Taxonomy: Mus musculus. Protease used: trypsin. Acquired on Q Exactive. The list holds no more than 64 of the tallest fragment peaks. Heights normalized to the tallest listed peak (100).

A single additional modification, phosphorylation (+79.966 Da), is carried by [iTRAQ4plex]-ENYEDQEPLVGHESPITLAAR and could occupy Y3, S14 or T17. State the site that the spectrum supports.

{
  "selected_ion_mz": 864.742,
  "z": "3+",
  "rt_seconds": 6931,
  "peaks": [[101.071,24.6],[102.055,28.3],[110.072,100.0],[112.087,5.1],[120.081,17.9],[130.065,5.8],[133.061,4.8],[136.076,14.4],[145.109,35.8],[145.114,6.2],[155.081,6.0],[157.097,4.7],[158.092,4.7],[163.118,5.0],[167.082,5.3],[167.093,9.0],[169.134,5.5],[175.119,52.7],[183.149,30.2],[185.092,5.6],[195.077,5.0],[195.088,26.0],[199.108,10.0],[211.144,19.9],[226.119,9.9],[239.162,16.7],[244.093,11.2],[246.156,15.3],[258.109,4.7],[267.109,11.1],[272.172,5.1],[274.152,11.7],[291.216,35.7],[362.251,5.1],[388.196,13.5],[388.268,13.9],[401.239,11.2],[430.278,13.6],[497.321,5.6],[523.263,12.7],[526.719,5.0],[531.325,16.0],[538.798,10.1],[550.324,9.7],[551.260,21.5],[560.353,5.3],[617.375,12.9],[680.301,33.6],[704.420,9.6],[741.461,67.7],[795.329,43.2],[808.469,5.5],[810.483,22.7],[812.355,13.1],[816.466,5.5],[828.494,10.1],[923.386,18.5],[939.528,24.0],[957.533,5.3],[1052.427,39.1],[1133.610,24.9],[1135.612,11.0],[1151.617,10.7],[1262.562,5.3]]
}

Modification at S14 explains y5 at 531.325 and y7 at 741.461; modification at T17 does not. On the basis of b4 at 680.301, b5 at 795.329 and b7 at 1052.427, the site that fits is S14, not Y3. The modification is assigned to S14: [iTRAQ4plex]-ENYEDQEPLVGHES[Phospho]PITLAAR.

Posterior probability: 99%
Identified fragments: 110.072 (imm. H) | 741.461 (y7) | 175.119 (y1) | 795.329 (b5) | 1052.427 (b7) | 145.109 (intact tag) | 680.301 (b4) | 183.149 (internal PL-CO) | 102.055 (imm. E) | 195.088 (internal GH) | 1133.610 (y11-H3PO4) | 101.071 (imm. Q) | 939.528 (y9-H3PO4) | 810.483 (y8-H3PO4) | 551.260 (b3) | 211.144 (internal PL) | 923.386 (b6) | 531.325 (y5) | 246.156 (y2) | 136.076 (imm. Y) | 430.278 (y4) | 388.196 (b2) | 523.263 (a3) | 274.152 (b1) | 244.093 (internal DQ) | 267.109 (internal HE) | 538.798 (y10-H3PO4²⁺) | 167.093 (internal GH-CO) | 1262.562 (b9) | 112.087 (imm. R-NH3) | 157.097 (internal VG) | 158.092 (y1-NH3) | 258.109 (internal QE)